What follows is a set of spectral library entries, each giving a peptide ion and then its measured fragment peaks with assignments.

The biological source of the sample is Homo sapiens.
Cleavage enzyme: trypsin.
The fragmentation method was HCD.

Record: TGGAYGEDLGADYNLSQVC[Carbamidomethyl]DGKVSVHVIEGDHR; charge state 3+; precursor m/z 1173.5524
136.0752 / 2% immonium Y
158.0916 / 2% y1-NH3
175.1187 / 22% y1
216.0967 / 4% b3
269.1238 / 2% b4-H2O
287.1349 / 5% b4
296.1592 / 2%
312.1773 / 12% y2
333.1188 / 5%
350.1328 / 2%
351.1289 / 4%
375.1976 / 2%
403.1826 / 2%
422.2024 / 2%
441.2104 / 2%
459.2209 / 2%
465.1603 / 2%
476.2465 / 3%
480.1864 / 12%
489.2075 / 2% b6-H2O
498.1969 / 7%
503.2844 / 2%
530.2603 / 4%
560.2659 / 5%
597.2654 / 10%
613.2678 / 2% y5
645.2863 / 7%
666.3445 / 2%
676.3629 / 2%
680.3033 / 2%
698.3138 / 4%
716.8875 / 2% y13++
726.3497 / 2% y6
730.3781 / 2%
758.3718 / 4%
763.3409 / 3%
781.3542 / 3%
825.4230 / 3% y7
852.3906 / 3%
903.9518 / 2% y16++
943.4889 / 3%
961.4976 / 25%
962.4809 / 3% y8
1011.4997 / 2% y18++
1060.5750 / 2%
1068.5310 / 4%
1086.5236 / 5%
1112.5233 / 5%
1129.5248 / 11%
1130.5457 / 100%
1138.5220 / 3%
1148.5903 / 2% y10
1151.6093 / 2%
1155.5409 / 11%
1156.5248 / 81%
1167.5640 / 2% p-H2O+++
1206.5944 / 2% y21++
1207.0988 / 4% y21++ iso1
1264.1118 / 3% y22++
1328.1331 / 4% y24++
1385.1844 / 2%
1432.7749 / 3% y13
1495.7286 / 2%
1535.2362 / 1% y28++
P(correct): 0.99

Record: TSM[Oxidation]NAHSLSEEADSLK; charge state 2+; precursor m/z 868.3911
120.0805 / 6%
129.1021 / 31% y1-H2O
130.0862 / 28% y1-NH3
136.0751 / 7%
147.1124 / 37% y1
158.1171 / 34%
175.1181 / 20%
184.1323 / 6%
188.1272 / 15%
202.1426 / 6%
260.1944 / 18% y2
347.2275 / 44% y3
462.2503 / 16% y4
521.1968 / 12% b5
533.2935 / 23% y5
549.2416 / 6%
566.2565 / 11%
594.2558 / 13% b6-CH4SO
608.2909 / 6% y11++
630.2596 / 12% a6
658.2547 / 19% b6
662.3253 / 12% y6
663.2773 / 6%
681.2847 / 7%
688.7692 / 6%
742.3424 / 15%
745.2979 / 6% b7
765.3644 / 21%
774.3519 / 20% y14++
776.3643 / 6%
782.3653 / 5%
791.3684 / 12% y7
794.3702 / 6% b8-CH4SO
817.8649 / 7% y15++
818.3661 / 16%
827.3907 / 24%
827.8842 / 44%
835.8752 / 6%
836.3907 / 100% p-CH4SO++
840.3644 / 7% b8-H2O
846.3898 / 6%
847.3704 / 5%
850.3804 / 7%
858.3765 / 15% b8
859.3838 / 37% p-H2O++
878.4017 / 39% y8
929.5026 / 6%
991.4918 / 29% y9
1012.5276 / 14%
1060.4954 / 6% y10-H2O
1076.5238 / 15%
1078.5270 / 84% y10
1139.4742 / 12%
1140.5005 / 5%
1197.5519 / 6% y11-H2O
1203.4874 / 13% b11
1215.5804 / 63% y11
1286.6064 / 15% y12
1325.5508 / 7% b13-CH4SO
1389.5518 / 6% b13
1390.5452 / 7% b13 iso1
1400.6488 / 6% y13
1412.5681 / 5%
1459.5476 / 7% b14-NH3
P(correct): 0.99

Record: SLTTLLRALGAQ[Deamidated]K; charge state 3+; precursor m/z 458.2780
117.1038 / 1%
120.0750 / 1%
120.0814 / 16%
120.0878 / 1%
126.6777 / 1%
129.0956 / 1%
129.1029 / 12% y1-H2O
130.0869 / 9% y1-NH3
133.0859 / 1%
136.0761 / 3%
147.1133 / 14% y1
160.7077 / 2%
167.0556 / 3%
173.1290 / 90% a2
173.1435 / 4%
175.1202 / 3%
177.1025 / 14%
180.4712 / 2%
185.0928 / 3%
201.1235 / 16% b2
205.0981 / 4%
213.9931 / 4%
214.2224 / 2%
225.0440 / 3%
231.0190 / 17%
232.0040 / 8%
239.0954 / 10%
240.1351 / 3%
258.1458 / 9% y2-H2O
262.1174 / 2%
276.1531 / 2% y2
285.8155 / 2%
294.1815 / 2%
298.1797 / 3%
319.2574 / 2%
324.9826 / 2%
325.2092 / 2%
404.2154 / 4% y4
435.2590 / 2%
452.2756 / 4% p-H2O+++
454.9878 / 9%
455.9705 / 3%
485.8098 / 13% y9++
517.8623 / 3%
536.3289 / 19% y10++
569.3443 / 3%
577.8492 / 3% y11-H2O++
586.3673 / 15%
586.7599 / 4%
586.8555 / 100% y11++
591.8467 / 4%
603.3916 / 3%
667.1212 / 2%
680.3136 / 3%
710.4250 / 9%
769.4916 / 3%
897.5527 / 9%
1026.6024 / 11%
1027.5900 / 4%
P(correct): 0.99